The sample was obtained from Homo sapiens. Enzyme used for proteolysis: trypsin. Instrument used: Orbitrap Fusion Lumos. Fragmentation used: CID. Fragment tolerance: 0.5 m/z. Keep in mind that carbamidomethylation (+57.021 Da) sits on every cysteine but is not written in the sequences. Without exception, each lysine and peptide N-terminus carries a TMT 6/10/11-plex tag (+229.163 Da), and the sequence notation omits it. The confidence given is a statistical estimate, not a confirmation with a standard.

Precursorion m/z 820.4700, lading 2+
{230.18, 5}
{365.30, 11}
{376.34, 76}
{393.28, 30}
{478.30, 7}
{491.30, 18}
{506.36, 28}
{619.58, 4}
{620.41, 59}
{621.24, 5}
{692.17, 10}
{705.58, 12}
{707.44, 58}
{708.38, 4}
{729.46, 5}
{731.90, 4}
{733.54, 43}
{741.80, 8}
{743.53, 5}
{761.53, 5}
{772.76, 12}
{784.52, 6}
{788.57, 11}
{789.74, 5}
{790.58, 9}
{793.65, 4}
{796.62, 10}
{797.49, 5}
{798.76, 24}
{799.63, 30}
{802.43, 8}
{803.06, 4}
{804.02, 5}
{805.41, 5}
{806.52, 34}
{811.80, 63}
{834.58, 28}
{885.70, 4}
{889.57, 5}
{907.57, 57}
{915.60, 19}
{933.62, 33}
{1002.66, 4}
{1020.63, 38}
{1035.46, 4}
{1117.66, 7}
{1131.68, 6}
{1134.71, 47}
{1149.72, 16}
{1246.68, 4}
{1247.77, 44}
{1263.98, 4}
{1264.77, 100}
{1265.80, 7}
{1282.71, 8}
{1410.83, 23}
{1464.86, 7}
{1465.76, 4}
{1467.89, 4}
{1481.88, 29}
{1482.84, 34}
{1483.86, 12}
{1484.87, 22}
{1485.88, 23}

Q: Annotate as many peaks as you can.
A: a1 = 365.30 | y1 = 376.34 | b1 = 393.28 | a2 = 478.30 | y2 = 491.30 | b2 = 506.36 | y3 or b3 = 620.41 | a4 = 705.58 | y4 = 707.44 | y4 M+1 = 708.38 | b4 = 733.54 | y5-H2O = 788.57 | y5-H2O M+1 = 789.74 | y5 = 806.52 | prec-H2O++ = 811.80 | b5 = 834.58 | y6-H2O = 889.57 | y6 = 907.57 | b6-H2O = 915.60 | b6 = 933.62 | y7 = 1020.63 | y8-NH3 = 1117.66 | b8-H2O = 1131.68 | y8 = 1134.71 | b8 = 1149.72 | b9-H2O = 1246.68 | y9 = 1247.77 | b9 = 1264.77 | b9 M+1 = 1265.80

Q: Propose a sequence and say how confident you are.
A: YLNLTVSEDK
Posterior probability: 0.99

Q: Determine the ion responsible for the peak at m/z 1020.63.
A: The ion observed at m/z 1020.63 is y7. It represents the last 7 residues (LTVSEDK), charge 1+.

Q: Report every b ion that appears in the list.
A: b1, b2, b4, b5, b6, b8 and b9.